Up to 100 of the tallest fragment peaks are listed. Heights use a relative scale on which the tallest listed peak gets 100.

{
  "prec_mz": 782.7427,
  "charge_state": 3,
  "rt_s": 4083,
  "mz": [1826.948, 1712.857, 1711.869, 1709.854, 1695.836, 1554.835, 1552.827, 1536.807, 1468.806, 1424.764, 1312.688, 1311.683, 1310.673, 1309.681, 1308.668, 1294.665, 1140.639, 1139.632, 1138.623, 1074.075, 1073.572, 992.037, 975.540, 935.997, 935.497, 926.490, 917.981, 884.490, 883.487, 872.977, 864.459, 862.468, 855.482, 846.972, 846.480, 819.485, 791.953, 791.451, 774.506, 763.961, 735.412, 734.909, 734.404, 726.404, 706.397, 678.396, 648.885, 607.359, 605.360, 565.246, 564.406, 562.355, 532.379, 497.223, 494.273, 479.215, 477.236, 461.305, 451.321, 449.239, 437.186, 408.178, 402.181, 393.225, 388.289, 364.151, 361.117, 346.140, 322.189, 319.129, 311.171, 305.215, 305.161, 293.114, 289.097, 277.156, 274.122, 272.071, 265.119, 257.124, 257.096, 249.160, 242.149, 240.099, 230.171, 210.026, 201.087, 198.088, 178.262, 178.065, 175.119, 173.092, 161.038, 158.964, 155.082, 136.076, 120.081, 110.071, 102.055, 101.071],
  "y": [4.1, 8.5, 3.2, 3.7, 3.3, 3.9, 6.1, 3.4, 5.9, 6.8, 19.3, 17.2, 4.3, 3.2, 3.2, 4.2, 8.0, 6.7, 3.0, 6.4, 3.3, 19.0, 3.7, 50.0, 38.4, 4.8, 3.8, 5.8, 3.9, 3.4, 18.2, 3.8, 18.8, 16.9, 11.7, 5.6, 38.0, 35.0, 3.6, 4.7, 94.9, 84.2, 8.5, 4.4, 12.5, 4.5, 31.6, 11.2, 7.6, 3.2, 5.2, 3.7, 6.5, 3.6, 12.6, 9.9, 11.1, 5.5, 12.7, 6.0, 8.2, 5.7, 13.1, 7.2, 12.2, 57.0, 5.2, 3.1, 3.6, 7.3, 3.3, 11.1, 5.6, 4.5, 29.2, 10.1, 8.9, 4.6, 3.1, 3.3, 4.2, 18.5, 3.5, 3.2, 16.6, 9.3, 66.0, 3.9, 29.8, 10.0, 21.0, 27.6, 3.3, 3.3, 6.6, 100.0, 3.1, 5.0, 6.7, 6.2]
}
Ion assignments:
ion	m/z
imm. Q	101.071
imm. E	102.055
imm. F	120.081
imm. Y	136.076
a2+	173.092
y1+	175.119
b2+	201.087
QI internal	242.149
YL-CO internal	249.160
EY-CO internal	265.119
LC(cam) internal	274.122
YL internal	277.156
C(cam)Q internal	289.097
EY internal	293.114
y2-NH3+	305.161
intact tag	305.215
y2+	322.189
b3-H2O+	346.140
b3+	364.151
y3+	393.225
LC(cam)Q internal	402.181
YLC(cam) internal	437.186
a4+	449.239
b4+	477.236
y4+	494.273
K(tmtpro)E internal	562.355
YLC(cam)Q internal	565.246
GDK(tmtpro) internal	605.360
y5+	607.359
y9++	648.885
y6+	678.396
y10++	706.397
GDK(tmtpro)E internal	734.404
y11++	734.909
y7+	735.412
y12++	791.451
y12++ isotope	791.953
y13-H2O++	846.480
y13-NH3++	846.972
y13++	855.482
y8+	864.459
y14-H2O++	926.490
y14++	935.497
y14++ isotope	935.997
y15++	992.037
y16++	1073.572
y16++ isotope	1074.075
y11+	1468.806
Best match: AEYLC(cam)QIGDK(tmtpro)EGALTAFR
Estimated probability: 99%
Alternative assignments: none found
Formula: C97[13C]7H165N25[15N]2O32S
Mass error: +2.2 ppm
Intensity explained: 74%
Bond coverage: 16 of 17
From protein: 26S proteasome non-ATPase regulatory subunit 6 (Psmd6, Q99JI4)
Measured neutral mass: 2345.206 Da
Stretches of unproven order: A1-E2

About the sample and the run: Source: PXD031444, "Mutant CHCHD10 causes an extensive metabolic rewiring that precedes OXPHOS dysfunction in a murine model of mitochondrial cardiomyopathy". Biological source: Mus musculus. Conditions of this sample: material: heart. The peptides come from proteins digested with trypsin. Tandem mass spectra were obtained on Orbitrap Fusion Lumos by means of HCD fragmentation.